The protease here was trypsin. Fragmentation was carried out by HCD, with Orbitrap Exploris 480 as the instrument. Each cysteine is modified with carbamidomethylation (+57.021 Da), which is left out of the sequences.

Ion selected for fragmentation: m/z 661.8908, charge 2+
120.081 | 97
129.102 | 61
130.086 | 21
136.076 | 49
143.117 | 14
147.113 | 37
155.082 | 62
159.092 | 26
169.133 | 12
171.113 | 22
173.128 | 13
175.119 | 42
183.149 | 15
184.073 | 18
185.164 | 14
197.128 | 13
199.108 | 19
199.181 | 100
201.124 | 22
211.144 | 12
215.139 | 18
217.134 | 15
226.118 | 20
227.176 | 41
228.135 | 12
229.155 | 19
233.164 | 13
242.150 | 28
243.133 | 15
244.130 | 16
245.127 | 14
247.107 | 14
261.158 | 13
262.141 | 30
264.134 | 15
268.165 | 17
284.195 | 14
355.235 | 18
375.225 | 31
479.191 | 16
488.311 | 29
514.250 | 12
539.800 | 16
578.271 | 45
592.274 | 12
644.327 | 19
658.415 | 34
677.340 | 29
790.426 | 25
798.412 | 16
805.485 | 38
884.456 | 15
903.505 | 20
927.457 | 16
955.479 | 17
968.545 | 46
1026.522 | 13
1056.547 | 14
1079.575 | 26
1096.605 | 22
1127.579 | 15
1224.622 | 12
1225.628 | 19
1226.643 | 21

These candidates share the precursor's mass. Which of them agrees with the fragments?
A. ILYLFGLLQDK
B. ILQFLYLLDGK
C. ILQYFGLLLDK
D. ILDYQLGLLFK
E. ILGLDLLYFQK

Option C, ILQYFGLLLDK. Ion matches (b and y): 4 for A, 5 for B, 10 for C, 3 for D and 4 for E.

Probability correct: 99%
Interpreted peaks: 147.113 [y1], 262.141 [y2], 375.225 [y3], 488.311 [y4], 658.415 [y6], 805.485 [y7], 968.545 [y8], 1096.605 [y9], 227.176 [b2], 355.235 [b3], 129.102 [y1-H2O], 130.086 [y1-NH3], 244.130 [y2-H2O], 1079.575 [y9-NH3], 539.800 [y9-H2O(2+)], 199.181 [a2], 143.117 [internal-GL-CO], 171.113 [internal-GL], 242.150 [internal-LQ], 120.081 [F immonium], 136.076 [Y immonium]